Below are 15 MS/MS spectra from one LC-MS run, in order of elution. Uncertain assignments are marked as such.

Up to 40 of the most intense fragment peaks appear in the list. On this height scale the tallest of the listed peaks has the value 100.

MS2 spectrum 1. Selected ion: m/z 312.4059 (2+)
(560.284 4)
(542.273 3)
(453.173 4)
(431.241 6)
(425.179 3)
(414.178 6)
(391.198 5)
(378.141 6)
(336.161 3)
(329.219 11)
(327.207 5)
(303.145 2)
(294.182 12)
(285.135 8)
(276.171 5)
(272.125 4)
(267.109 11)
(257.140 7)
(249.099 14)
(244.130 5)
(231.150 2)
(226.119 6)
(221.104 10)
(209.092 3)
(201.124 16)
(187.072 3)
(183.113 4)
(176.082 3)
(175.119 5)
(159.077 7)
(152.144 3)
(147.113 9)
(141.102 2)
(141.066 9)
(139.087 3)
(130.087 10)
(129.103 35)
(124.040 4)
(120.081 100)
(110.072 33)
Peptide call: unassigned

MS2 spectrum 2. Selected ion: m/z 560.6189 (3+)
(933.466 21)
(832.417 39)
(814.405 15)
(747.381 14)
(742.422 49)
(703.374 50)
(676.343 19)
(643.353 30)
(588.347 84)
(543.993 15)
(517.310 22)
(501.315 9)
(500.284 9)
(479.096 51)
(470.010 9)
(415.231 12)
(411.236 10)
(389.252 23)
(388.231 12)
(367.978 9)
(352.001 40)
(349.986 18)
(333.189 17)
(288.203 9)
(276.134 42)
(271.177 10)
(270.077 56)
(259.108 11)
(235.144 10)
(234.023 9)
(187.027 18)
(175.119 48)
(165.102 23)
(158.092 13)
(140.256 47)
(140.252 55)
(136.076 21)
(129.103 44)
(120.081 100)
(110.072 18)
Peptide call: unidentified

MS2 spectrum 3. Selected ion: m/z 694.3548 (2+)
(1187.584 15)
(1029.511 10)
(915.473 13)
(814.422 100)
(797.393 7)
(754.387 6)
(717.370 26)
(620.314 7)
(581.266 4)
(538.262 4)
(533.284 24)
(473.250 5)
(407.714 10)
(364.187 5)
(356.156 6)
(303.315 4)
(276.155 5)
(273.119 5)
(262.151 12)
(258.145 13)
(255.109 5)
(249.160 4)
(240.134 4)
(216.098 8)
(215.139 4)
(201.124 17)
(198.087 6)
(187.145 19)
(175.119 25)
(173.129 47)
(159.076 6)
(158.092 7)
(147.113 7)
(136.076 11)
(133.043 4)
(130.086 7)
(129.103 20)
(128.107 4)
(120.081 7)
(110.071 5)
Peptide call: TVGTNTPPSPGFGR (99%)
Interpreted peaks:
(1187.584 15) y12+
(1029.511 10) y10+
(915.473 13) y9+
(814.422 100) y8+
(797.393 7) y8-NH3+
(754.387 6) unassigned
(717.370 26) y7+
(620.314 7) y6+
(581.266 4) unassigned
(538.262 4) unassigned
(533.284 24) y5+
(473.250 5) unassigned
(407.714 10) y8++
(364.187 5) unassigned
(356.156 6) unassigned
(303.315 4) unassigned
(276.155 5) unassigned
(273.119 5) int(GTN)
(262.151 12) unassigned
(258.145 13) b3+
(255.109 5) int(GTN-H2O)
(249.160 4) unassigned
(240.134 4) b3-H2O+
(216.098 8) int(TN)
(215.139 4) unassigned
(201.124 17) b2+
(198.087 6) int(TN-H2O)
(187.145 19) unassigned
(175.119 25) y1+
(173.129 47) a2+
(159.076 6) int(GT)
(158.092 7) y1-NH3+
(147.113 7) unassigned
(136.076 11) unassigned
(133.043 4) unassigned
(130.086 7) unassigned
(129.103 20) unassigned
(128.107 4) unassigned
(120.081 7) immonium F
(110.071 5) unassigned

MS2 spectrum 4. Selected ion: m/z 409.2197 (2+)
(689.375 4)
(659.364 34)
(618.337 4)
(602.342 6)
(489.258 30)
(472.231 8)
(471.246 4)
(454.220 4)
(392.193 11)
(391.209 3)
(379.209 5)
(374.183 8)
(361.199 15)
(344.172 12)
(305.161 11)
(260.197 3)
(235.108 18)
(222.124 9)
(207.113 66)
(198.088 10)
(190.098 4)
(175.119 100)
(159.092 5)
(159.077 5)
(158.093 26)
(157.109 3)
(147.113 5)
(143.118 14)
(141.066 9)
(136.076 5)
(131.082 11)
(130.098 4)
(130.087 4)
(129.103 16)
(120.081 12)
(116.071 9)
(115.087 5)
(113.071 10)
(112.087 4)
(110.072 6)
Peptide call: GTGIQWR (95%)
Interpreted peaks:
(689.375 4) unassigned
(659.364 34) y5+
(618.337 4) unassigned
(602.342 6) y4+
(489.258 30) y3+
(472.231 8) y3-NH3+
(471.246 4) y3-H2O+
(454.220 4) unassigned
(392.193 11) unassigned
(391.209 3) unassigned
(379.209 5) unassigned
(374.183 8) unassigned
(361.199 15) y2+
(344.172 12) y2-NH3+
(305.161 11) unassigned
(260.197 3) unassigned
(235.108 18) unassigned
(222.124 9) unassigned
(207.113 66) unassigned
(198.088 10) b3-H2O+
(190.098 4) unassigned
(175.119 100) y1+
(159.092 5) immonium W
(159.077 5) b2+
(158.093 26) y1-NH3+
(157.109 3) y1-H2O+
(147.113 5) unassigned
(143.118 14) unassigned
(141.066 9) b2-H2O+
(136.076 5) unassigned
(131.082 11) a2+
(130.098 4) unassigned
(130.087 4) unassigned
(129.103 16) unassigned
(120.081 12) unassigned
(116.071 9) unassigned
(115.087 5) unassigned
(113.071 10) unassigned
(112.087 4) immonium R-NH3
(110.072 6) unassigned

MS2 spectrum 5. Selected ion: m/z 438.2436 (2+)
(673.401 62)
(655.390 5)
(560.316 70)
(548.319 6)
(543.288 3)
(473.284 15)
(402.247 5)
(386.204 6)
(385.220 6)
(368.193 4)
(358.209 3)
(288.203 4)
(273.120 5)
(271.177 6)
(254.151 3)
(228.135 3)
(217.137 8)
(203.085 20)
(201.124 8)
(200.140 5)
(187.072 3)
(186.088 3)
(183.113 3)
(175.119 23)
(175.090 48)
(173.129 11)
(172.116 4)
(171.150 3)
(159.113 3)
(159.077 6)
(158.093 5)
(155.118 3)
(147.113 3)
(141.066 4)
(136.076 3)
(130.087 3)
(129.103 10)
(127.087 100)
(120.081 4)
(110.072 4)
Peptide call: AMLSANIR (95%)
Interpreted peaks:
(673.401 62) y6+
(655.390 5) y6-H2O+
(560.316 70) y5+
(548.319 6) unassigned
(543.288 3) y5-NH3+
(473.284 15) y4+
(402.247 5) y3+
(386.204 6) int(LSAN)
(385.220 6) y3-NH3+
(368.193 4) unassigned
(358.209 3) unassigned
(288.203 4) y2+
(273.120 5) int(SAN)
(271.177 6) y2-NH3+
(254.151 3) unassigned
(228.135 3) int(NI)
(217.137 8) unassigned
(203.085 20) b2+
(201.124 8) int(LS)
(200.140 5) int(NI-CO)
(187.072 3) unassigned
(186.088 3) int(AN)
(183.113 3) int(LS-H2O)
(175.119 23) y1+
(175.090 48) a2+
(173.129 11) int(LS-CO)
(172.116 4) unassigned
(171.150 3) unassigned
(159.113 3) unassigned
(159.077 6) int(SA)
(158.093 5) y1-NH3+
(155.118 3) unassigned
(147.113 3) unassigned
(141.066 4) int(SA-H2O)
(136.076 3) unassigned
(130.087 3) unassigned
(129.103 10) unassigned
(127.087 100) unassigned
(120.081 4) unassigned
(110.072 4) unassigned

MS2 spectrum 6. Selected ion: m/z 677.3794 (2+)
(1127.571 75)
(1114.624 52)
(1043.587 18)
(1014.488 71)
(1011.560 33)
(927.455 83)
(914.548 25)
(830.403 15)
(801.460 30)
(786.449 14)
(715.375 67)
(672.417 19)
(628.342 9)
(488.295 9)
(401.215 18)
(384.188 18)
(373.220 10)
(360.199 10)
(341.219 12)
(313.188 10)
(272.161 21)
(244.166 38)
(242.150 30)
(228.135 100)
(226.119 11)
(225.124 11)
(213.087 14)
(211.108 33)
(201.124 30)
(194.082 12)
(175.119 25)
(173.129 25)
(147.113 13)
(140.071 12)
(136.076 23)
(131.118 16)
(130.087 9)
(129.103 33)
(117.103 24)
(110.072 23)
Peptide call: SLAAPQQATLPTR (99%)
Interpreted peaks:
(1127.571 75) unassigned
(1114.624 52) unassigned
(1043.587 18) unassigned
(1014.488 71) unassigned
(1011.560 33) y9+
(927.455 83) unassigned
(914.548 25) unassigned
(830.403 15) unassigned
(801.460 30) unassigned
(786.449 14) y7+
(715.375 67) unassigned
(672.417 19) unassigned
(628.342 9) unassigned
(488.295 9) unassigned
(401.215 18) unassigned
(384.188 18) unassigned
(373.220 10) y3+
(360.199 10) unassigned
(341.219 12) unassigned
(313.188 10) unassigned
(272.161 21) b3+
(244.166 38) a3+
(242.150 30) unassigned
(228.135 100) unassigned
(226.119 11) unassigned
(225.124 11) unassigned
(213.087 14) unassigned
(211.108 33) unassigned
(201.124 30) b2+
(194.082 12) unassigned
(175.119 25) y1+
(173.129 25) a2+
(147.113 13) unassigned
(140.071 12) unassigned
(136.076 23) unassigned
(131.118 16) unassigned
(130.087 9) unassigned
(129.103 33) unassigned
(117.103 24) unassigned
(110.072 23) unassigned

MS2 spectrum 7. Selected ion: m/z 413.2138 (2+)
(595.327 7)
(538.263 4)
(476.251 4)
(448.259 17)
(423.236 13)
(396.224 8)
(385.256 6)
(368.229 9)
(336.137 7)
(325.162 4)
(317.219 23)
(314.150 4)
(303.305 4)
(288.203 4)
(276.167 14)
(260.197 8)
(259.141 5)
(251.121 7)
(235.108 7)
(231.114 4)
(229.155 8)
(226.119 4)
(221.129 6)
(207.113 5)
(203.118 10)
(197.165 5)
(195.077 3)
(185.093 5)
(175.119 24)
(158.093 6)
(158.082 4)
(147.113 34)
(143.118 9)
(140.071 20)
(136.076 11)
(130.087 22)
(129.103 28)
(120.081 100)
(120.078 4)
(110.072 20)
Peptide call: ETFMGLK (90%)
Interpreted peaks:
(595.327 7) y5+
(538.263 4) unassigned
(476.251 4) unassigned
(448.259 17) y4+
(423.236 13) unassigned
(396.224 8) unassigned
(385.256 6) unassigned
(368.229 9) unassigned
(336.137 7) int(FMG)
(325.162 4) unassigned
(317.219 23) y3+
(314.150 4) unassigned
(303.305 4) unassigned
(288.203 4) unassigned
(276.167 14) unassigned
(260.197 8) y2+
(259.141 5) unassigned
(251.121 7) unassigned
(235.108 7) unassigned
(231.114 4) unassigned
(229.155 8) unassigned
(226.119 4) unassigned
(221.129 6) unassigned
(207.113 5) unassigned
(203.118 10) unassigned
(197.165 5) unassigned
(195.077 3) unassigned
(185.093 5) unassigned
(175.119 24) unassigned
(158.093 6) unassigned
(158.082 4) unassigned
(147.113 34) y1+
(143.118 9) unassigned
(140.071 20) unassigned
(136.076 11) unassigned
(130.087 22) y1-NH3+
(129.103 28) y1-H2O+
(120.081 100) immonium F
(120.078 4) unassigned
(110.072 20) unassigned

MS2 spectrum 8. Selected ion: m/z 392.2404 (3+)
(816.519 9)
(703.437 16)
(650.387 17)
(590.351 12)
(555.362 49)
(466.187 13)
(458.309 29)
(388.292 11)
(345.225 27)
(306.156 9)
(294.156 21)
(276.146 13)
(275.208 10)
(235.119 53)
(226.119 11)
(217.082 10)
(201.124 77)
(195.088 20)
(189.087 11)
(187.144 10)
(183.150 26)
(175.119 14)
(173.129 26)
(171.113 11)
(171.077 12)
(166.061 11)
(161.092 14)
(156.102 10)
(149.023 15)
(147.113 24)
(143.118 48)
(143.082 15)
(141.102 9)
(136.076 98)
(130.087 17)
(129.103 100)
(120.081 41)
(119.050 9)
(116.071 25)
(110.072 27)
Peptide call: AVSTLIDSLKK (98%)
Interpreted peaks:
(816.519 9) y7+
(703.437 16) y6+
(650.387 17) unassigned
(590.351 12) y5+
(555.362 49) unassigned
(466.187 13) unassigned
(458.309 29) unassigned
(388.292 11) y3+
(345.225 27) unassigned
(306.156 9) unassigned
(294.156 21) unassigned
(276.146 13) unassigned
(275.208 10) y2+
(235.119 53) unassigned
(226.119 11) unassigned
(217.082 10) unassigned
(201.124 77) unassigned
(195.088 20) unassigned
(189.087 11) unassigned
(187.144 10) unassigned
(183.150 26) unassigned
(175.119 14) unassigned
(173.129 26) unassigned
(171.113 11) b2+
(171.077 12) unassigned
(166.061 11) unassigned
(161.092 14) unassigned
(156.102 10) unassigned
(149.023 15) unassigned
(147.113 24) y1+
(143.118 48) a2+
(143.082 15) unassigned
(141.102 9) unassigned
(136.076 98) unassigned
(130.087 17) y1-NH3+
(129.103 100) y1-H2O+
(120.081 41) unassigned
(119.050 9) unassigned
(116.071 25) unassigned
(110.072 27) unassigned

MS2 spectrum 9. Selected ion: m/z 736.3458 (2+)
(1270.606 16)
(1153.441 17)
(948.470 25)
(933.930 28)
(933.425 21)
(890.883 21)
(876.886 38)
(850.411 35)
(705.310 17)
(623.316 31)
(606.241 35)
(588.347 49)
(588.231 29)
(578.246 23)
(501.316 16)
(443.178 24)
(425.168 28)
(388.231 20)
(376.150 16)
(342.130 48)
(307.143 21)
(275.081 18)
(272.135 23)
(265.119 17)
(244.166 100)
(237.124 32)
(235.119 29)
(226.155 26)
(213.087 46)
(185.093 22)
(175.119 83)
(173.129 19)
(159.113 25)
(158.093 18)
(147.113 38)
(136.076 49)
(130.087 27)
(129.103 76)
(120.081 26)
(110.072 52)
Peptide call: none found

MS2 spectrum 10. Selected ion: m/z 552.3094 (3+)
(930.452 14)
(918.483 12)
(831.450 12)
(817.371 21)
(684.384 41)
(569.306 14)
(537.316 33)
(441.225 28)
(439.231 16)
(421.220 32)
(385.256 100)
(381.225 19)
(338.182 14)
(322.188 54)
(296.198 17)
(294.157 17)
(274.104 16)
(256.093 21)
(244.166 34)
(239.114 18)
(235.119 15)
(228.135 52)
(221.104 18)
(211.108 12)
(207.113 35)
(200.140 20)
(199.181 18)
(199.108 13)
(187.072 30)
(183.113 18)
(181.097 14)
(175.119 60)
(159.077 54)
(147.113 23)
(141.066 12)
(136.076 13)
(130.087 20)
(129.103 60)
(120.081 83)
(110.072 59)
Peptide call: no confident match

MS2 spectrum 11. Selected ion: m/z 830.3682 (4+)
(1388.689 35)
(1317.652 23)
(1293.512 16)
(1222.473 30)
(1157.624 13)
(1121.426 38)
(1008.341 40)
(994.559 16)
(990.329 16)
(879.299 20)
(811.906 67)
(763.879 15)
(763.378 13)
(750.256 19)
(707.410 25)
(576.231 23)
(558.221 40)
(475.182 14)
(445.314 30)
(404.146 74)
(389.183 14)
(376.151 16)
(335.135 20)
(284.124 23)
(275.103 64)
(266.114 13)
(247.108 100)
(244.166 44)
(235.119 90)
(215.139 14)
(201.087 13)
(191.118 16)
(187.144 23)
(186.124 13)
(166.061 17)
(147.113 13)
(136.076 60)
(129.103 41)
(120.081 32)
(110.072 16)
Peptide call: no peptide assigned

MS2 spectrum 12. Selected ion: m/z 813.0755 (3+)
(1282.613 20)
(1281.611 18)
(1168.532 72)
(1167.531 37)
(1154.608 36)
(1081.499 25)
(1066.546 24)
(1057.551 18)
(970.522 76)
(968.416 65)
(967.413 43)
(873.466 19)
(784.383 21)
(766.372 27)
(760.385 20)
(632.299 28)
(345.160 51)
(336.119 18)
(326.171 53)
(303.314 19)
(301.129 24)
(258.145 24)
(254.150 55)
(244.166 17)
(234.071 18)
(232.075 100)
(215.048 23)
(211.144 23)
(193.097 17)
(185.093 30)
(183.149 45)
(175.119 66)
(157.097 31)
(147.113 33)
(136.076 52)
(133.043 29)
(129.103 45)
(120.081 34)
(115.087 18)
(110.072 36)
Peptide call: unknown

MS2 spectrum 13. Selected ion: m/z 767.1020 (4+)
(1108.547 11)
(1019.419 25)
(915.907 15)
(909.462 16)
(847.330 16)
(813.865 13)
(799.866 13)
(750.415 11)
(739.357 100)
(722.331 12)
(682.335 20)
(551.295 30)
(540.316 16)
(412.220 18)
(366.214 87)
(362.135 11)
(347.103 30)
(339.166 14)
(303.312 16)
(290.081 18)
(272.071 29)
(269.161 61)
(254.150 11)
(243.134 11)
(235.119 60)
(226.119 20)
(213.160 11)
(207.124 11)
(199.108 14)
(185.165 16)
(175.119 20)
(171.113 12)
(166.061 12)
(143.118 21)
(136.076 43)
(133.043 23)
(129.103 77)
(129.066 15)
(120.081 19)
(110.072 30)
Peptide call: KSEEEEDATKDTYVIEC(+57.02)EGIGMANPHL (90%)
Interpreted peaks:
(1108.547 11) unassigned
(1019.419 25) b9+
(915.907 15) unassigned
(909.462 16) y9+
(847.330 16) b7+
(813.865 13) unassigned
(799.866 13) unassigned
(750.415 11) unassigned
(739.357 100) y7+
(722.331 12) y7-NH3+
(682.335 20) y6+
(551.295 30) y5+
(540.316 16) unassigned
(412.220 18) unassigned
(366.214 87) y3+
(362.135 11) unassigned
(347.103 30) int(C(+57.02)EG)
(339.166 14) unassigned
(303.312 16) unassigned
(290.081 18) int(EC(+57.02))
(272.071 29) int(EC(+57.02)-H2O)
(269.161 61) y2+
(254.150 11) unassigned
(243.134 11) int(IE)
(235.119 60) int(PH)
(226.119 20) unassigned
(213.160 11) int(VI)
(207.124 11) int(PH-CO)
(199.108 14) b2-NH3+
(185.165 16) int(VI-CO)
(175.119 20) unassigned
(171.113 12) int(GI)
(166.061 12) unassigned
(143.118 21) int(GI-CO)
(136.076 43) immonium Y
(133.043 23) immonium C(cam)
(129.103 77) unassigned
(129.066 15) unassigned
(120.081 19) unassigned
(110.072 30) immonium H

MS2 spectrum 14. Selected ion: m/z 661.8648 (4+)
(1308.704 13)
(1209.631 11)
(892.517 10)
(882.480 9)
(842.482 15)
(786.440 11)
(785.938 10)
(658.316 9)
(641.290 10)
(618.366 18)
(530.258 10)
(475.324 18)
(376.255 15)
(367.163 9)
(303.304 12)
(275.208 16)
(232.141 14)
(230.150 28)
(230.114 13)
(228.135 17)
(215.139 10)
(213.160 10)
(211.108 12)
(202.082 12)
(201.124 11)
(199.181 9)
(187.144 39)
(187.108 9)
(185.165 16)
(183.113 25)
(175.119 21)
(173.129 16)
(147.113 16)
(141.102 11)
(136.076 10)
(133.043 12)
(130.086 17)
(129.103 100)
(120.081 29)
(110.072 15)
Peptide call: unassigned

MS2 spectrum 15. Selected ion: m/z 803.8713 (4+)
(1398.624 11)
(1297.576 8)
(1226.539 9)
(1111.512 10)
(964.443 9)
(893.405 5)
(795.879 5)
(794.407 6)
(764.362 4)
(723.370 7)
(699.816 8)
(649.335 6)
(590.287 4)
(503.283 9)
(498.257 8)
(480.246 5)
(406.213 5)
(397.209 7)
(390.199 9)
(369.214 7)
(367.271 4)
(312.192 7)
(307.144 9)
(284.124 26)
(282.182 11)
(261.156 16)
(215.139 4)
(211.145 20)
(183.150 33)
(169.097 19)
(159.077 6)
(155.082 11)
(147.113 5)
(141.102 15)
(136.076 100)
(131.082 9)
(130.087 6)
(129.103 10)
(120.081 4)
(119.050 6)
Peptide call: none found

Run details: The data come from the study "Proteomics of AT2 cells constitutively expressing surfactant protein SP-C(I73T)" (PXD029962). Organism of origin: Mus musculus. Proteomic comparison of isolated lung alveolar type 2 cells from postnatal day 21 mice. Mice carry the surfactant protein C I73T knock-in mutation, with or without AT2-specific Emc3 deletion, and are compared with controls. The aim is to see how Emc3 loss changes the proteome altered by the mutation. Recorded for this sample: strain: C57BL/6J; material: isolated lung alveolar type 2 cells; genotype: Sftpc I73T knock-in with Emc3 deletion in AT2 cells (I73T/CreERT;Emc3 flox/flox). Protease: trypsin. Run on Q Exactive HF, fragmented with HCD.